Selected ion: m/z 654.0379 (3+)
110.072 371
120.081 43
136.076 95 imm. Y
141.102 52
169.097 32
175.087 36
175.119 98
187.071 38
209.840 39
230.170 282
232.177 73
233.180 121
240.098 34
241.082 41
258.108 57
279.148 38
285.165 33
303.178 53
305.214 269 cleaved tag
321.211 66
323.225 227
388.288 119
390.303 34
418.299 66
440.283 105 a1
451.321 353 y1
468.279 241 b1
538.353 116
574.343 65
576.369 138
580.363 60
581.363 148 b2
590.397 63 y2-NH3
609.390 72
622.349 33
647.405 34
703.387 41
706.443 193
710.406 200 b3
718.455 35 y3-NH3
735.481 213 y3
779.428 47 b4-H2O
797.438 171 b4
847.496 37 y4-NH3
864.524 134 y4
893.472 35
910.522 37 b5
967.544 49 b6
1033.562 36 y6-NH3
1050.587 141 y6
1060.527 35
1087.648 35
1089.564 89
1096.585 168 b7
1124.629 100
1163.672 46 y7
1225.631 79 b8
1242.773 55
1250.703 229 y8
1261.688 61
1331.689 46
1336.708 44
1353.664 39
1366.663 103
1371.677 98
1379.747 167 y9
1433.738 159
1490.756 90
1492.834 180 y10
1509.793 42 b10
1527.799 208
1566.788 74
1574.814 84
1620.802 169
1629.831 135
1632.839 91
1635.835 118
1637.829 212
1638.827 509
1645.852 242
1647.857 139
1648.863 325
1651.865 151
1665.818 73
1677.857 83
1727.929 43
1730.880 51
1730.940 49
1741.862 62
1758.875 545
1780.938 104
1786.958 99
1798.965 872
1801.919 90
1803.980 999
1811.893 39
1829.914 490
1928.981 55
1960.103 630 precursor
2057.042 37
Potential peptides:
1. (tmtpro)-YLESLGEEQRK(tmtpro) 0.99
Calculated monoisotopic mass: 1959.0922 Da
Backbone bonds with an ion: 9 of 10
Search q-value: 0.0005
From protein: Nucleobindin-1 (NUCB1, Q02818)
Position in protein: 190-200
Precursor neutral mass: 1959.092 Da

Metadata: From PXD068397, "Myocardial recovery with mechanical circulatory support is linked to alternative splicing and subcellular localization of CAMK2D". Sampled organism(s): Homo sapiens. Proteins were digested with trypsin. Recorded on Q Exactive HF-X. These are deconvoluted peaks, so an ion of higher charge, the precursor included, can appear at its 1+ m/z.